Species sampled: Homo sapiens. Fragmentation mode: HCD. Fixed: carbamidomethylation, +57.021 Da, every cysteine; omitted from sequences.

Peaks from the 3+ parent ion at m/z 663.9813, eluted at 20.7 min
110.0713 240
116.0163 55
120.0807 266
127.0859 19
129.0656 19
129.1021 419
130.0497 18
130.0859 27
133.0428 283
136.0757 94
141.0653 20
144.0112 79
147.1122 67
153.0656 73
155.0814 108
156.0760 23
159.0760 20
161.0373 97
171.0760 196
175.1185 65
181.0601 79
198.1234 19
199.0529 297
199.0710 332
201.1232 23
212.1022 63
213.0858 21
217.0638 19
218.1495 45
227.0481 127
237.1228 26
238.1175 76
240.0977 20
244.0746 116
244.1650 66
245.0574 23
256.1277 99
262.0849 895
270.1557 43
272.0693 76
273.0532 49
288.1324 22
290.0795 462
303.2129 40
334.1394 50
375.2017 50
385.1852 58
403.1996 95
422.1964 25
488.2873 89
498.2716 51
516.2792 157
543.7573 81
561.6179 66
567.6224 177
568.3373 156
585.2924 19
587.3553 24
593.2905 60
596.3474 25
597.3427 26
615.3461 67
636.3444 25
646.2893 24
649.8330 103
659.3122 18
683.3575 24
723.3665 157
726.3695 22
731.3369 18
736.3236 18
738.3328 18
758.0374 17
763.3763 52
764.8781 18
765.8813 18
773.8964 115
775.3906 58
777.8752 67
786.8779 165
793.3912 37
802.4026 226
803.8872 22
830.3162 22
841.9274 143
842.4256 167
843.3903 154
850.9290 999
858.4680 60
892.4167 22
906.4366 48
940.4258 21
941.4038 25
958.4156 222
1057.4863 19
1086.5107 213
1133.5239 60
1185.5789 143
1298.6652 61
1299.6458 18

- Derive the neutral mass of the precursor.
  In daltons, 1988.922, from (m/z − 1.00728) × 3.

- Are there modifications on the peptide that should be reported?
  No.

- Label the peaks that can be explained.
  y1 147.11; y2 303.21; y4 568.34; y5 683.36; y6 843.39; y6 2+ 422.20; y7 958.42; y8 1086.51; y8 2+ 543.76; y9 1185.58; y9 2+ 593.29; y10 1298.67; y10 2+ 649.83; y11 2+ 723.37; y12 2+ 773.90; y13 2+ 802.40; y14 2+ 850.93; y14 3+ 567.62; b2 290.08; y1-H2O 129.10; y1-NH3 130.09; y12-H2O 2+ 764.88; y13-H2O 2+ 793.39; y14-H2O 2+ 841.93; y14-NH3 2+ 842.43; y15-H2O 2+ 906.44; b2-H2O 272.07; a1 133.04; a2 262.08; internal PG-CO 127.09; internal GT-H2O 141.07; internal PG 155.08; internal GT 159.08; internal PGT-H2O 238.12; internal PGT 256.13; internal PGTF 403.20; internal PGTFL 516.28; internal PGTFLV 615.35; imm. H 110.07; imm. F 120.08

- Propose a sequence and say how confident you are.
  * CEPGTFLVKDCDQHRK, 99%